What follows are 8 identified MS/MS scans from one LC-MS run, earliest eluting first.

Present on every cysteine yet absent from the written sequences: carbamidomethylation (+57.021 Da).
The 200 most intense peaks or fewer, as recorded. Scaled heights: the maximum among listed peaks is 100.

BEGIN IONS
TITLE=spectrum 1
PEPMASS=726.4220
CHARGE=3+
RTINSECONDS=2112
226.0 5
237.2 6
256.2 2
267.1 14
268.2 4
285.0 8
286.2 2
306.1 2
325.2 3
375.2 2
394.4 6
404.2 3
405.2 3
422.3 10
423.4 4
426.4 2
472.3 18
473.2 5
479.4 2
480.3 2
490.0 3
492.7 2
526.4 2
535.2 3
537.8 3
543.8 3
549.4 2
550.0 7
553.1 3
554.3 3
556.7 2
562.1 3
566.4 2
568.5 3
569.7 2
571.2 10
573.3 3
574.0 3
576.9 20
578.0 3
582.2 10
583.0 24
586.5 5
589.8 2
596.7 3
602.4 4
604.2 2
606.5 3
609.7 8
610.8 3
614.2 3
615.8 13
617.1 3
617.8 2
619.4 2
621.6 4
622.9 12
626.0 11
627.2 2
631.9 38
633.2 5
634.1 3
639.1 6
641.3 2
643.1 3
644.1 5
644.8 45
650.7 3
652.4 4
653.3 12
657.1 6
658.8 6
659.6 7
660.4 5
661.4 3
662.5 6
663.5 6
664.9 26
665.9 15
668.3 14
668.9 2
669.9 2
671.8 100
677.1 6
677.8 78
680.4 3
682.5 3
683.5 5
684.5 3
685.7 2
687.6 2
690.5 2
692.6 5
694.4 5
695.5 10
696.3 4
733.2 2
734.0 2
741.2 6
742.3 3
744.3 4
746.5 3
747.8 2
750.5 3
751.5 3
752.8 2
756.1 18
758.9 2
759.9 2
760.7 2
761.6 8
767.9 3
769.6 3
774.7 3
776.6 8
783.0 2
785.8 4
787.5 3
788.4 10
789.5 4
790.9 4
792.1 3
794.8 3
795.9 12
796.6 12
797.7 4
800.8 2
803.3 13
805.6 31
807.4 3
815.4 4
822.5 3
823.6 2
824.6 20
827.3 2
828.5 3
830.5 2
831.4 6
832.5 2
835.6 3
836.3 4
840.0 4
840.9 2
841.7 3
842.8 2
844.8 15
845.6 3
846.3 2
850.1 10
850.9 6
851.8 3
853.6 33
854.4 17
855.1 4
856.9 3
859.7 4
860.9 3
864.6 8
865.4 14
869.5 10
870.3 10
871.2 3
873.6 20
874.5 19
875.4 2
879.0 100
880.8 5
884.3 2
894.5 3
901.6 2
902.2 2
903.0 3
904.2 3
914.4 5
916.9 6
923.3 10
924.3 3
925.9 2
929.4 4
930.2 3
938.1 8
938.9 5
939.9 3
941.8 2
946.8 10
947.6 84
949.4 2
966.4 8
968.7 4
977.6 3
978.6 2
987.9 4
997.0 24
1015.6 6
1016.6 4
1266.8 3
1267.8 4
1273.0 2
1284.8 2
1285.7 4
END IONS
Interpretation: GKVHGSLARAGKVKSQTPKVE, probability 99%
Calculated mass: 2176.2440 Da; Explained intensity: 33%
Assigned peaks: y17++ = 879.0; b20+++ = 677.8; b19+++ = 644.8; b13++ or y18+++ = 631.9; b17++ = 853.6; y19+++ = 664.9; y19++ = 997.0; y4 = 472.3; b17-H2O++ = 844.8; b3-H2O = 267.1; b16++ = 803.3; y7 = 788.4; b12++ = 582.2; y17-H2O++ = 869.5; b14++ = 695.5; y16++ = 850.1; b4 = 422.3; b3 = 285.0; y4 isotope = 473.2; y7 isotope = 789.5; b4 isotope = 423.4; b8 = 750.5; b10 = 977.6; y3 = 375.2; b5 = 479.4; b10 isotope = 978.6

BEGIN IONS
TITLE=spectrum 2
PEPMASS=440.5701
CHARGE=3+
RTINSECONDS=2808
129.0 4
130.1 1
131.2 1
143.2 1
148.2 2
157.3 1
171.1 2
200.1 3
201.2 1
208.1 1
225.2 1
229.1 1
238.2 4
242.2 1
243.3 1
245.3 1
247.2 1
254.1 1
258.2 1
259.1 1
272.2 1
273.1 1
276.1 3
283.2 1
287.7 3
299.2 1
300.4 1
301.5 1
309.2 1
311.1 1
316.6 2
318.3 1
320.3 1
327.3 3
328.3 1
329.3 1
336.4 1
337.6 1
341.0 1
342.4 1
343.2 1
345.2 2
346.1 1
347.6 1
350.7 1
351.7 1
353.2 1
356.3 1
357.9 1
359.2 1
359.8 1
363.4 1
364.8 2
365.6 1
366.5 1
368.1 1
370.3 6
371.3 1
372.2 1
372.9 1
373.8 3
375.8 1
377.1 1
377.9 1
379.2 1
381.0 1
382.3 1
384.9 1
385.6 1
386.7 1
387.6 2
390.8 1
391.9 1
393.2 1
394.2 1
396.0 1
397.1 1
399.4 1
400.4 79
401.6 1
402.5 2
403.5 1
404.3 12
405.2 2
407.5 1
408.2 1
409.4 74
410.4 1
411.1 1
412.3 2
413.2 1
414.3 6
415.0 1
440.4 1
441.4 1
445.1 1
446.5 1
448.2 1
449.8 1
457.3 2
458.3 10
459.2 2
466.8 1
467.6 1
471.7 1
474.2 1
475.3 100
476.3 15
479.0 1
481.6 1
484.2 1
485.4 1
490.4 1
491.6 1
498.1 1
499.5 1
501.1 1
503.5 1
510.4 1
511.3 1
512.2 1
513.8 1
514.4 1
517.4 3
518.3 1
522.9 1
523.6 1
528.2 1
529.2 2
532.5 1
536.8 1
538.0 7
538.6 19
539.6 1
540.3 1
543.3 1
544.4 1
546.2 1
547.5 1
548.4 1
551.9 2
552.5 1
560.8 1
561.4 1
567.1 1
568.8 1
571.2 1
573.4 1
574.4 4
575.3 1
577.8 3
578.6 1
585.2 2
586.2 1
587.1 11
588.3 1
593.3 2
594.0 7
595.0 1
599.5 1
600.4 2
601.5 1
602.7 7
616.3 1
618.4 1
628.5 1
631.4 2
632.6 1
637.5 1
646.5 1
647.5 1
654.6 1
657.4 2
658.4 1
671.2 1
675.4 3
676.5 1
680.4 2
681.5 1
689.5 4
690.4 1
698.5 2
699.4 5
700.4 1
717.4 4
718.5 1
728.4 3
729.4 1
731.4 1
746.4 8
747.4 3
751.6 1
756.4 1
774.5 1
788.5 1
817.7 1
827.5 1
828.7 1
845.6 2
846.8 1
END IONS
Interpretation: AKAVFGDGVAKQE, probability 99%
Calculated mass: 1318.6881 Da; Explained intensity: 33%
Assigned peaks: y4 = 475.3; y4 isotope = 476.3; y3 = 404.3; b12++ = 587.1; y4-NH3 = 458.3; b9-H2O++ = 414.3; b4 = 370.3; b7 = 689.5; y4++ = 238.2; b5 = 517.4; y2 = 276.1; b2 = 200.1; y4-NH3 isotope = 459.2; y3 isotope = 405.2; b7 isotope = 690.4; b4 isotope = 371.3; b5 isotope = 518.3

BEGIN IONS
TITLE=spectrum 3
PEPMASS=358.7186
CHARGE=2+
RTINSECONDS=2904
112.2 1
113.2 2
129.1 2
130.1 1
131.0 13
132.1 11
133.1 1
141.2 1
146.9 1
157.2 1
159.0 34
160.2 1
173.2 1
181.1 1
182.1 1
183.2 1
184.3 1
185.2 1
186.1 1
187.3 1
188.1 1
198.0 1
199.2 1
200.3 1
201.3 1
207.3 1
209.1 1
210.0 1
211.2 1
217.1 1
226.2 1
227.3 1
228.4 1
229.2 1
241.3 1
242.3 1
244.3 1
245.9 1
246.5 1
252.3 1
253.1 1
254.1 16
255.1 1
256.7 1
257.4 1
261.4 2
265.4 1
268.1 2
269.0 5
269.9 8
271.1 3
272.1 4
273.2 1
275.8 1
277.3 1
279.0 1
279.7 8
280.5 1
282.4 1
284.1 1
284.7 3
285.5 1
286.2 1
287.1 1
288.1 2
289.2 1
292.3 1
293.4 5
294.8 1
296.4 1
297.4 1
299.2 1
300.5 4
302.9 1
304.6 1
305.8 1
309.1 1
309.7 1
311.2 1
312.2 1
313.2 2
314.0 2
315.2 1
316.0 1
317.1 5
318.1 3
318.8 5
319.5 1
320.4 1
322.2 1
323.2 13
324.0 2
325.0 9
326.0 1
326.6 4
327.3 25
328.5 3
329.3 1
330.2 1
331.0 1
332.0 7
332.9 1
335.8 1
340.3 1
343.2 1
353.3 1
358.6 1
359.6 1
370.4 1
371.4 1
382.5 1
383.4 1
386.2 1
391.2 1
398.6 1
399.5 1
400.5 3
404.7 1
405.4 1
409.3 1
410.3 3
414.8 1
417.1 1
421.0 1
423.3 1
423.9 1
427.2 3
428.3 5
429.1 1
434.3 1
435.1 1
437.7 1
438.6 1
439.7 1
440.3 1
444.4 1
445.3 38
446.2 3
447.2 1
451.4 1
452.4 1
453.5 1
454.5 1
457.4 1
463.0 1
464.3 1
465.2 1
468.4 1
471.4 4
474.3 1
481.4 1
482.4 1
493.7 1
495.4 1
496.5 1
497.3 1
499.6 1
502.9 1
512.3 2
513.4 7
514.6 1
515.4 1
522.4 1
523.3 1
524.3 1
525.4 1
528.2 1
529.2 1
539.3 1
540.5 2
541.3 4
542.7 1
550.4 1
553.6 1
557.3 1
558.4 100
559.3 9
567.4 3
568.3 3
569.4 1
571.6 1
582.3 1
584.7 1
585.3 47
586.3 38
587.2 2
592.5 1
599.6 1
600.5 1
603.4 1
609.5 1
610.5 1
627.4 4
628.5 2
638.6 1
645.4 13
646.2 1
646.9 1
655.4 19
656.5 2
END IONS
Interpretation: ASIKANL, probability 99%
Calculated mass: 715.4228 Da; Explained intensity: 55%
Assigned peaks: y5 = 558.4; b6 = 585.3; y4 = 445.3; b2 = 159.0; b3-H2O = 254.1; y6 = 645.4; y6++ = 323.2; a2 = 131.0; y1 = 132.1; y5 isotope = 559.3; y5++ = 279.7; y4-NH3 = 428.3; y3 = 317.1; b3 = 272.1; y5-NH3 = 541.3; y6-H2O = 627.4; b6-NH3 = 568.3; y4 isotope = 446.2; y4-H2O = 427.2; y4-NH3 isotope = 429.1; y6 isotope = 646.2; b6-NH3 isotope = 569.4

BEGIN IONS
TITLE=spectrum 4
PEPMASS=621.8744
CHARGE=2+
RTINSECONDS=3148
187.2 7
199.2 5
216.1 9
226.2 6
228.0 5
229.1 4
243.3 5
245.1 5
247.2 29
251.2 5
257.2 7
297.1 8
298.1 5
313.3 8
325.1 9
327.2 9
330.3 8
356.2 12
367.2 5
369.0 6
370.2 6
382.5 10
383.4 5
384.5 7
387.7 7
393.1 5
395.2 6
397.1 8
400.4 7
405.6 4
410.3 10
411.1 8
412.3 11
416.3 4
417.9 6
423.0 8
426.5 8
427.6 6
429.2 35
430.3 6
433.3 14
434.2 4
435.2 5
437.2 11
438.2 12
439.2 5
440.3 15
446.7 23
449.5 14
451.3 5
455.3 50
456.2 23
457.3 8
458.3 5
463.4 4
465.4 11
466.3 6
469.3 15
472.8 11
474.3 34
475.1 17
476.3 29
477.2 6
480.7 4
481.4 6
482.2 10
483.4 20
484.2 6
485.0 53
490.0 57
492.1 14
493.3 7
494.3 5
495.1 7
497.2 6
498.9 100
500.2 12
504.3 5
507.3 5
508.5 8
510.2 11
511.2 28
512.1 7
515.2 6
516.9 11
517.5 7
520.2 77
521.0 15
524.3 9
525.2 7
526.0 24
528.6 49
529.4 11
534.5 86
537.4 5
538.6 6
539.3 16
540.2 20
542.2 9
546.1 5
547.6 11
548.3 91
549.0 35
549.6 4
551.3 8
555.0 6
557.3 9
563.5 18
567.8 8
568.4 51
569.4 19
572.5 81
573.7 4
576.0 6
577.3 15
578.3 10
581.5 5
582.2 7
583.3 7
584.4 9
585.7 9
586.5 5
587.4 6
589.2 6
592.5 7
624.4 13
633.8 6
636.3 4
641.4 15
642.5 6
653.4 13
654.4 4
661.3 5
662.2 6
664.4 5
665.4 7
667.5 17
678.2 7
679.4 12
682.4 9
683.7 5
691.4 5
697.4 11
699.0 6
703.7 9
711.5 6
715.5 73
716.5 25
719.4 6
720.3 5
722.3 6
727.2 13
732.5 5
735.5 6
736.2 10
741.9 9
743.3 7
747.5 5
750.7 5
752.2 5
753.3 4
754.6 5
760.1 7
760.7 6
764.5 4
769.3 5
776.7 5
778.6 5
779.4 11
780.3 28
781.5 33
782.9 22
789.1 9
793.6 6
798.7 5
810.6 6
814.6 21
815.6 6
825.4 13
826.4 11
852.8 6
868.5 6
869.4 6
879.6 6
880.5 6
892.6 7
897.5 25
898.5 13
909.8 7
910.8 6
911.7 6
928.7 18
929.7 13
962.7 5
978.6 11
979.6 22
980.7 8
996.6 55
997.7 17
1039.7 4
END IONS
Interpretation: VSQNVIKKVVE, probability 99%
Calculated mass: 1241.7343 Da; Explained intensity: 28%
Assigned peaks: b9++ = 498.9; b10++ = 548.3; y10++ = 572.5; y6 = 715.5; b9 = 996.6; b4 = 429.2; y4 = 474.3; y2 = 247.2; y6 isotope = 716.5; b8 = 897.5; b9-NH3 = 979.6; y7 = 814.6; y8 = 928.7; b9 isotope = 997.7; b6 = 641.4; y8 isotope = 929.7; b8 isotope = 898.5; b9-H2O = 978.6; y6-H2O = 697.4; y5-H2O = 584.4; b3-H2O = 297.1; b9-NH3 isotope = 980.7; b2 = 187.2; y7 isotope = 815.6; b6 isotope = 642.5; b4 isotope = 430.3; y9-NH3 = 1039.7

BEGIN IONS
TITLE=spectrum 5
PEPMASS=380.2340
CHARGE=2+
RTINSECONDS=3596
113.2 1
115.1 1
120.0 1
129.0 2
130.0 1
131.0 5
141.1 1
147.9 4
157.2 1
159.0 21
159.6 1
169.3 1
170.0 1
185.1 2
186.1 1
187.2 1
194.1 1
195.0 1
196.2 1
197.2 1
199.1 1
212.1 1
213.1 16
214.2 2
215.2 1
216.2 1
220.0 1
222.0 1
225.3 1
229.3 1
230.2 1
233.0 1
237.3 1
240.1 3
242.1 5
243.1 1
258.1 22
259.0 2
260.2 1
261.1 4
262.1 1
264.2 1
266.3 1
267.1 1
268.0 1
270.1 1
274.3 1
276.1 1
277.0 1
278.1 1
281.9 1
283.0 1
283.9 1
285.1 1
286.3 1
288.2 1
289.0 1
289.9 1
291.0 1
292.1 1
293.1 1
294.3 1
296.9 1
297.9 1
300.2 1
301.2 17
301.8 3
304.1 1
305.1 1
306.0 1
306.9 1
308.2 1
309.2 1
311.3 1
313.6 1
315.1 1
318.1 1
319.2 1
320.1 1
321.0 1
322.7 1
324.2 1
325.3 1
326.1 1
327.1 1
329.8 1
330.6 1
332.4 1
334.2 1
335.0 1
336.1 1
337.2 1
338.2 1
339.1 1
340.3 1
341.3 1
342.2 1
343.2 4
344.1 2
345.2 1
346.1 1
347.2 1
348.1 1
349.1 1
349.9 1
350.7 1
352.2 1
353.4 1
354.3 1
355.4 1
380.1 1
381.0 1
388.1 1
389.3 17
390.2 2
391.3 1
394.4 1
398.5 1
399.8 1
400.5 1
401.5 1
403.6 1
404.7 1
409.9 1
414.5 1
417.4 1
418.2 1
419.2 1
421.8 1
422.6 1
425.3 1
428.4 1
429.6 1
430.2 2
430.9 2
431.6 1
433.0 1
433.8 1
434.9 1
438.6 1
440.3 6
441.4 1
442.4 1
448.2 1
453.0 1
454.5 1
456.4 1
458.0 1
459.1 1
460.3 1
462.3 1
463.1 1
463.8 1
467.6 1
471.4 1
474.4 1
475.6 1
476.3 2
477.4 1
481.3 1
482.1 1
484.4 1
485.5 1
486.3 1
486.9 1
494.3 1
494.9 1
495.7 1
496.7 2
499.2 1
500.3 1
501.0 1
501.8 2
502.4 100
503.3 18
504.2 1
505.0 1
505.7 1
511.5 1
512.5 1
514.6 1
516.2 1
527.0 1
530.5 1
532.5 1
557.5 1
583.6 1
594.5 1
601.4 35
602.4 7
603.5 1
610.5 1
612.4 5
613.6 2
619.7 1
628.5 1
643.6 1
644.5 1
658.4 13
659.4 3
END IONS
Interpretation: TGVIKLE, probability 99%
Calculated mass: 758.4538 Da; Explained intensity: 65%
Assigned peaks: y4 = 502.4; y5 = 601.4; b3 = 258.1; b2 = 159.0; y4 isotope = 503.3; y5++ = 301.2; y3 = 389.3; y6 = 658.4; y5 isotope = 602.4; b6 = 612.4; a4 = 343.2; y1 = 147.9; y2 = 261.1; b3-H2O = 240.1; y6 isotope = 659.4; y3 isotope = 390.2; b6 isotope = 613.6

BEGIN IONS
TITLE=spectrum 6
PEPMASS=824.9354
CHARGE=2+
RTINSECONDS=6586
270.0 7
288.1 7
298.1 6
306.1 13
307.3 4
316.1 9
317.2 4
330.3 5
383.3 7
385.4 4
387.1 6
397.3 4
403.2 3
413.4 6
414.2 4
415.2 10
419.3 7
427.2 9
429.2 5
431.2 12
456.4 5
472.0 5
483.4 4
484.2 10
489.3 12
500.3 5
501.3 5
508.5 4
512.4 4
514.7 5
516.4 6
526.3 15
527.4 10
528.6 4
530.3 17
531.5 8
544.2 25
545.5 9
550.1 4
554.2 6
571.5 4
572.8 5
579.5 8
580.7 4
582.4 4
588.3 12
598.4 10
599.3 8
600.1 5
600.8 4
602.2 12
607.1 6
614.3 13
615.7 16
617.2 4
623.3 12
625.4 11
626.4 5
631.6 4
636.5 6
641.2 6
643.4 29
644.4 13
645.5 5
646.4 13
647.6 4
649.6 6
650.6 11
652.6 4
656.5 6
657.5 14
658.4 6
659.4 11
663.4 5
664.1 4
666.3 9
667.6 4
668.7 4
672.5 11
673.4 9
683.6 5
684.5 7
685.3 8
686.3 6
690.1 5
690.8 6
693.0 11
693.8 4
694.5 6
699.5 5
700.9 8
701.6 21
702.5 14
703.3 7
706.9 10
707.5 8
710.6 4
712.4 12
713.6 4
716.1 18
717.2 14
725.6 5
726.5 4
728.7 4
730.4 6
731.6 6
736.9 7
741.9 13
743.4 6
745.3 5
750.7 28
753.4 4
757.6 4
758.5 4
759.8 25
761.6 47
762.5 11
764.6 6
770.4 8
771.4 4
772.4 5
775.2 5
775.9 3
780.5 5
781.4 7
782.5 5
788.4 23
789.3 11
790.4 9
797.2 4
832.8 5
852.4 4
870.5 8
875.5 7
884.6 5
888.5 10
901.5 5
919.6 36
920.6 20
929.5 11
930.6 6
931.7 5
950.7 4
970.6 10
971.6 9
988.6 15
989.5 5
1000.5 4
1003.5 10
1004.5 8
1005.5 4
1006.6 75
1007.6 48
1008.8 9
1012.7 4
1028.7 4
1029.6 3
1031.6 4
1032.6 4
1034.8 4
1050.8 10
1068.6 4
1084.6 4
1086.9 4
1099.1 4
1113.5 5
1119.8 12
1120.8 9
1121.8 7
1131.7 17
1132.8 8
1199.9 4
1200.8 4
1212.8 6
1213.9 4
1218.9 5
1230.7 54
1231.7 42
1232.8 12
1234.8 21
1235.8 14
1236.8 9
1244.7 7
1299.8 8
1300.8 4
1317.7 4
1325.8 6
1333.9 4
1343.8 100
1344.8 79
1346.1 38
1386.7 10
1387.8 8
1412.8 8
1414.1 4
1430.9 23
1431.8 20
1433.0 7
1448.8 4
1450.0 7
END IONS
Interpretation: VTDVDISSADKVLSSL, probability 99%
Calculated mass: 1647.8567 Da; Explained intensity: 43%
Assigned peaks: b13 = 1343.8; b13 isotope = 1344.8; y10 = 1006.6; b12 = 1230.7; y10 isotope = 1007.6; y7 = 761.6; b12 isotope = 1231.7; y9 = 919.6; b6 = 643.4; b14 = 1430.9; y12 = 1234.8; y9 isotope = 920.6; b14++ or y14-H2O++ = 716.1; b11 = 1131.7; b5 = 530.3; y10-H2O = 988.6; y12 isotope = 1235.8; y6 = 646.4; y3 = 306.1; b6 isotope = 644.4; b7-H2O = 712.4; y11 = 1119.8; b6-H2O = 625.4; y7 isotope = 762.5; b4 = 415.2; b9 = 888.5; b10 = 1003.5; y11 isotope = 1120.8; b9-H2O = 870.5; b11 isotope = 1132.8; b14-H2O = 1412.8; b10 isotope = 1004.5; y4 = 419.3; b12-H2O = 1212.8; b7 = 730.4; b13-H2O = 1325.8; b6-H2O isotope = 626.4; b7-H2O isotope = 713.6; y13 = 1333.9; b5-H2O = 512.4; b12-H2O isotope = 1213.9; y14 = 1448.8; b4-H2O = 397.3; y6 isotope = 647.6

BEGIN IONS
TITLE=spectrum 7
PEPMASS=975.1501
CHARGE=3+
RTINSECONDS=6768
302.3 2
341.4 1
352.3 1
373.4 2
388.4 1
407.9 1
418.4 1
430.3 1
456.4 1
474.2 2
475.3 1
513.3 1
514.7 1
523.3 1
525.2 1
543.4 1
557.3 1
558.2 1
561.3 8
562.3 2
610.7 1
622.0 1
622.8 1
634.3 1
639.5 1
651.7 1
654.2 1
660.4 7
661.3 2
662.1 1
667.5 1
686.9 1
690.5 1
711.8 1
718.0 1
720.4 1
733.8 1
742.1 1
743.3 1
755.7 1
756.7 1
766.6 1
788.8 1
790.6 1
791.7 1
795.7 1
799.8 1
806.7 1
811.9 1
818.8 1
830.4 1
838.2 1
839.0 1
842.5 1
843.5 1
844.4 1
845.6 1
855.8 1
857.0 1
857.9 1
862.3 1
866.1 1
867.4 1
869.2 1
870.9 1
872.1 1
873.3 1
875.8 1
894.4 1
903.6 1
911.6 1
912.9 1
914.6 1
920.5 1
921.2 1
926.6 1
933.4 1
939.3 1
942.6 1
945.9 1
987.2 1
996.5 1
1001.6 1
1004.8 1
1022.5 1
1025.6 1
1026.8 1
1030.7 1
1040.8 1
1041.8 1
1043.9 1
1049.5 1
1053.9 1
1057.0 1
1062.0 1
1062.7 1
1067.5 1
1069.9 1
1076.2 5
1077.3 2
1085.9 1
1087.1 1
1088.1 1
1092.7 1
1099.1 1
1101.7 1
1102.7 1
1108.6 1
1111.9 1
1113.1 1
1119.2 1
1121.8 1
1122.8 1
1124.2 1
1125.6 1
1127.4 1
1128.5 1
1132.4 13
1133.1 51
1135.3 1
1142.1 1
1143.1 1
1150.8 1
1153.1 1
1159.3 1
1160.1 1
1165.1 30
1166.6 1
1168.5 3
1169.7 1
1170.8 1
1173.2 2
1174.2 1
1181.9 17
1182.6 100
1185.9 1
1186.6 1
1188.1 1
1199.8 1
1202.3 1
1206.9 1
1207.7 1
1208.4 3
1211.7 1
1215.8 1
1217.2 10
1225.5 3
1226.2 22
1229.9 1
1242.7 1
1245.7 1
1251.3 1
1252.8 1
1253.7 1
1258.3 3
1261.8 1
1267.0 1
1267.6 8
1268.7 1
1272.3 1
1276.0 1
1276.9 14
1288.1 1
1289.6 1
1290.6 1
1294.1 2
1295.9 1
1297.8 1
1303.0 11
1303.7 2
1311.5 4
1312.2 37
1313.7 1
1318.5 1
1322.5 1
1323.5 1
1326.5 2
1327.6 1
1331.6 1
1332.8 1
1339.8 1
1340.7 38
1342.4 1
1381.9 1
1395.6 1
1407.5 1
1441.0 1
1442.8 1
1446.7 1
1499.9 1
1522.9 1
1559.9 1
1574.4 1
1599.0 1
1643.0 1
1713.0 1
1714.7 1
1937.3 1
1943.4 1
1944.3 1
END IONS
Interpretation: IRGTPMSVGTLEEIIDDDHAIVSTAGPE, probability 90%
Calculated mass: 2922.4281 Da; Explained intensity: 22%
Assigned peaks: b26++ = 1340.7; b22++ = 1181.9; b21++ = 1132.4; b25-H2O++ = 1303.0; y6 = 561.3; y7 = 660.4; b20++ = 1076.2; b25++ = 1311.5; y7 isotope = 661.3; y13 = 1326.5; y6 isotope = 562.3; y13 isotope = 1327.6

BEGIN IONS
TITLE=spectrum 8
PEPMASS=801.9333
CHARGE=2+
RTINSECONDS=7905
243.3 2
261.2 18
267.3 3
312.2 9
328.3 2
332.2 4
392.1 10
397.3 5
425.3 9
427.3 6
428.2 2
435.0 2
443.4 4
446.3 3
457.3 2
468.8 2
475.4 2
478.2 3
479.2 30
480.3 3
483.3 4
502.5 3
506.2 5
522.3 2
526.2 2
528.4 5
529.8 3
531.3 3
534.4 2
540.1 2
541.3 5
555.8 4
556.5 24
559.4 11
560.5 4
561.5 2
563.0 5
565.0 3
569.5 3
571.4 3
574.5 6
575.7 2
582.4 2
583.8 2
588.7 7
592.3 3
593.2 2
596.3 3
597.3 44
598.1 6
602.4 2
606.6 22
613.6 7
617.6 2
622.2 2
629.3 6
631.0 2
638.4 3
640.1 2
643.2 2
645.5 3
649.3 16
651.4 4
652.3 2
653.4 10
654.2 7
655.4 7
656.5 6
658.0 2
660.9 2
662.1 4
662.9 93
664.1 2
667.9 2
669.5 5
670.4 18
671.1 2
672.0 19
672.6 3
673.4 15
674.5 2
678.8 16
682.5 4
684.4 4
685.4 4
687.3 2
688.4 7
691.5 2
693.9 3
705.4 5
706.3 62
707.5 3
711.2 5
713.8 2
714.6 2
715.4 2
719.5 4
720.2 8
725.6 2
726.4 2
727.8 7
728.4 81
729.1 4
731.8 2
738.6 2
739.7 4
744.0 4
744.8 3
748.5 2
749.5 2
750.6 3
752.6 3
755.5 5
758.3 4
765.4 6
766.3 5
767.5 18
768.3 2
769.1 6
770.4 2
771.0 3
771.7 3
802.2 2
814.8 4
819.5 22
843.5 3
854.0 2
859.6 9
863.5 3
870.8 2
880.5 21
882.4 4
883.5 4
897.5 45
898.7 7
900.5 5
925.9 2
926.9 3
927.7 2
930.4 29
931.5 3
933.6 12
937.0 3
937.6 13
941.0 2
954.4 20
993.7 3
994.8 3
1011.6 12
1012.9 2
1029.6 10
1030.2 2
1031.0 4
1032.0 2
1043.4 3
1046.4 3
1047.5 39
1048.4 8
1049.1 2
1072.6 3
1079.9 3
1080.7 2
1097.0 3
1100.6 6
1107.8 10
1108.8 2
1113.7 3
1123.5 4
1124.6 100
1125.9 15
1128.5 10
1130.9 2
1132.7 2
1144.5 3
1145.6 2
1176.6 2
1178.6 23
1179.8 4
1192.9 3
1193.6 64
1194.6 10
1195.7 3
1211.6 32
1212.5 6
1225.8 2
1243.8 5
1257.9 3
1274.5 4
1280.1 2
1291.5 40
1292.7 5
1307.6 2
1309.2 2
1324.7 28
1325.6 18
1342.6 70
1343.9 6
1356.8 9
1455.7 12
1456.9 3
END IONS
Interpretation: VVLLMNNLGGLSMLE, probability 99%
Calculated mass: 1601.8521 Da; Explained intensity: 48%
Assigned peaks: b11 = 1124.6; b13 = 1342.6; b12-H2O = 1193.6; y7 = 706.3; b8 = 897.5; y12 = 1291.5; y10 = 1047.5; b12 = 1211.6; y4 = 479.2; b13-H2O = 1324.7; b5 = 556.5; y11 = 1178.6; y8 = 819.5; b8-NH3 = 880.5; b9 = 954.4; b7-NH3 = 767.5; b6 = 670.4; y2 = 261.2; y6 = 649.3; b14 = 1455.7; y9 = 933.6; b10 = 1011.6; b6-NH3 = 653.4; y10-H2O = 1029.6; y3 = 392.1; b3 = 312.2; b4 = 425.3; y10 isotope = 1048.4; b12 isotope = 1212.5; a5 = 528.4; a4 = 397.3; y12 isotope = 1292.7; y11 isotope = 1179.8; y4 isotope = 480.3; y7 isotope = 707.5; b14 isotope = 1456.9; y5 = 592.3; b7-NH3 isotope = 768.3

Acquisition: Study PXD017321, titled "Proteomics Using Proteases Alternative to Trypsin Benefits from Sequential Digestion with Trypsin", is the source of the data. The sample is from Schizosaccharomyces pombe OY26. Conditions of this sample: strain: oy26; material: whole cell lysate; extract: in-gel digest with GluC. Protein cleavage by Glu-C. Mass spectrometer: LTQ Orbitrap Elite. Fragmentation method: CID. Low-resolution MS/MS; allow 0.5 m/z on fragment masses.